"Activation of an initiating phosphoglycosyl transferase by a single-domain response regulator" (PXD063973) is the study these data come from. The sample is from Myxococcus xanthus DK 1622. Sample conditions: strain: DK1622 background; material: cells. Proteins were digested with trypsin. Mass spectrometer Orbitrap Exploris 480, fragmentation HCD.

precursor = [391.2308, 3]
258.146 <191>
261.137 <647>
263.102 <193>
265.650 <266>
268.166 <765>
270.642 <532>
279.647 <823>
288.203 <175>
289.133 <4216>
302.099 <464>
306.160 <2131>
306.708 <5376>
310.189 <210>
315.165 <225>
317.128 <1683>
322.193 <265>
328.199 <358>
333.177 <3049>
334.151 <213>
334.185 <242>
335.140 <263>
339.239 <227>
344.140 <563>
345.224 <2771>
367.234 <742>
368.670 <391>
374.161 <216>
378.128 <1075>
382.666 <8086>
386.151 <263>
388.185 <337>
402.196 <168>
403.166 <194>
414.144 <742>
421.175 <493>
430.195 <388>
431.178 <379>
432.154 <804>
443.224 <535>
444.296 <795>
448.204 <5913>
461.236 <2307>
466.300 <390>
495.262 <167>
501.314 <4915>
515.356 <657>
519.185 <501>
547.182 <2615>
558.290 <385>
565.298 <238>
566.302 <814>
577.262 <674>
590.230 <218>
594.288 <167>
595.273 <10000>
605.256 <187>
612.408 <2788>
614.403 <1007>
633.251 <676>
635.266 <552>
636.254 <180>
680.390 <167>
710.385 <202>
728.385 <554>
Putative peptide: TKSSGPLGVGLR 99%
Mods: none | Monoisotopic mass: 1170.6721 Da | Intensity explained: 20% | Cleavages seen: 6 of 11 | Observed mass: 1170.671 Da
Peak assignments:
258.146 <191> "n/a"
261.137 <647> "n/a"
263.102 <193> "n/a"
265.650 <266> "n/a"
268.166 <765> "n/a"
270.642 <532> "b6-18(2+)"
279.647 <823> "b6(2+)"
288.203 <175> "y2"
289.133 <4216> "n/a"
302.099 <464> "n/a"
306.160 <2131> "n/a"
306.708 <5376> "n/a"
310.189 <210> "n/a"
315.165 <225> "n/a"
317.128 <1683> "n/a"
322.193 <265> "n/a"
328.199 <358> "y3-17"
333.177 <3049> "n/a"
334.151 <213> "n/a"
334.185 <242> "n/a"
335.140 <263> "n/a"
339.239 <227> "n/a"
344.140 <563> "n/a"
345.224 <2771> "y3"
367.234 <742> "n/a"
368.670 <391> "n/a"
374.161 <216> "n/a"
378.128 <1075> "n/a"
382.666 <8086> "n/a"
386.151 <263> "n/a"
388.185 <337> "n/a"
402.196 <168> "n/a"
403.166 <194> "n/a"
414.144 <742> "n/a"
421.175 <493> "n/a"
430.195 <388> "n/a"
431.178 <379> "n/a"
432.154 <804> "n/a"
443.224 <535> "b5-18"
444.296 <795> "y4"
448.204 <5913> "n/a"
461.236 <2307> "b5"
466.300 <390> "n/a"
495.262 <167> "n/a"
501.314 <4915> "y5"
515.356 <657> "n/a"
519.185 <501> "n/a"
547.182 <2615> "n/a"
558.290 <385> "b6"
565.298 <238> "n/a"
566.302 <814> "n/a"
577.262 <674> "n/a"
590.230 <218> "n/a"
594.288 <167> "n/a"
595.273 <10000> "n/a"
605.256 <187> "n/a"
612.408 <2788> "n/a"
614.403 <1007> "y6"
633.251 <676> "n/a"
635.266 <552> "n/a"
636.254 <180> "n/a"
680.390 <167> "n/a"
710.385 <202> "b8-18"
728.385 <554> "b8"